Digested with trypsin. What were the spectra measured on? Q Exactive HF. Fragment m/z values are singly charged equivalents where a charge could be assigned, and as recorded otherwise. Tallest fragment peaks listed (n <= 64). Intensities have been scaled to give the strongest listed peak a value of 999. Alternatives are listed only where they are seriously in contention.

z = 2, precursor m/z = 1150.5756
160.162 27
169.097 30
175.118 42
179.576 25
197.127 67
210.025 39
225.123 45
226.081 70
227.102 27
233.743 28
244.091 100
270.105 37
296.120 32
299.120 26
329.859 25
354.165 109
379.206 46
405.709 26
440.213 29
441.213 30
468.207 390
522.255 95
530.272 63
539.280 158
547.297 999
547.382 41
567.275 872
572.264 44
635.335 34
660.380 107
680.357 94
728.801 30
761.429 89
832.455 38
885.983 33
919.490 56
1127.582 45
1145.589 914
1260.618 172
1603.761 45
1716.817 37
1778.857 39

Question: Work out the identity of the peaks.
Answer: 175.118 = y1 +R, 379.206 = y3 +GF, 547.297 = y5 +PA, 660.380 = y6 +L, 761.429 = y7 +T, 832.455 = y8 +A, 919.490 = y9 +S, 1145.589 = y11 +PE, 1260.618 = y12 +D, 1603.761 = y15 +DDL, 1716.817 = y16 +L, 530.272 = y5-NH3, 1127.582 = y11-H2O, 225.123 = b2-NH3, 354.165 = b3-NH3, 468.207 = b4-NH3, 567.275 = b5-NH3, 680.357 = b6-NH3, 169.097 = int(PA), 226.081 = int(EN-H2O), 227.102 = int(PE), 244.091 = int(EN)

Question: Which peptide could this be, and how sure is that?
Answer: QLENVLDDLDPESATLPAGFR (confident)

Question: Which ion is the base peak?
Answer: What appears at m/z 547.297 is y5, namely the last 5 residues (PAGFR), charge 1+.

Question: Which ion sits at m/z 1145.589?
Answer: The annotation at m/z 1145.589 is y11, which stands for the last 11 residues (PESATLPAGFR), charge 1+.